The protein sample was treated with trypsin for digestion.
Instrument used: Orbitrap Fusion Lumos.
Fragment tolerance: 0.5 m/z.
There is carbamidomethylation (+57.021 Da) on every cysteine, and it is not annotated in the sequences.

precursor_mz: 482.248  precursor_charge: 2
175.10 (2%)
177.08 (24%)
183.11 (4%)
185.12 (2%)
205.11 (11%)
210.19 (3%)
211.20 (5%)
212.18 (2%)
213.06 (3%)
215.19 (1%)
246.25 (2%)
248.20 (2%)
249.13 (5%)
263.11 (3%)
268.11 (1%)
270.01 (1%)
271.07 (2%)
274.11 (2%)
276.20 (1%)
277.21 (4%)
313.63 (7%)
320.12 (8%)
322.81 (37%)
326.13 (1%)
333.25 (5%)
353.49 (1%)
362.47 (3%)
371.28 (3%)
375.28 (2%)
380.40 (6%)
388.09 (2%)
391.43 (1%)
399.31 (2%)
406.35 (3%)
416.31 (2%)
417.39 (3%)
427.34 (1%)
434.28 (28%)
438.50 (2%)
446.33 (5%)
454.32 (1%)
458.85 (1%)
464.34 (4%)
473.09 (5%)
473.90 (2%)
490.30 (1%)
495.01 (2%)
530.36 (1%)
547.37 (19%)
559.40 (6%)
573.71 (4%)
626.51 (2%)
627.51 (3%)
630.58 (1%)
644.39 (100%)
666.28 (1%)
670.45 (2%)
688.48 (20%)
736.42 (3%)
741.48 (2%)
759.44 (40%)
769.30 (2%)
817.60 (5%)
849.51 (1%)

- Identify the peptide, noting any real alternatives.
  GFDPLTSAR, probability 99%

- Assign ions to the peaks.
  644.39  y6
759.44  y7
322.81  y6(2+)
434.28  y4
177.08  a2
547.37  y5
205.11  b2
320.12  b3
380.40  y7(2+)
333.25  y3

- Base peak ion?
  The ion y6 accounts for m/z 644.39: the last 6 residues (PLTSAR), charge 1+.

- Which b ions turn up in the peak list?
  b2 and b3.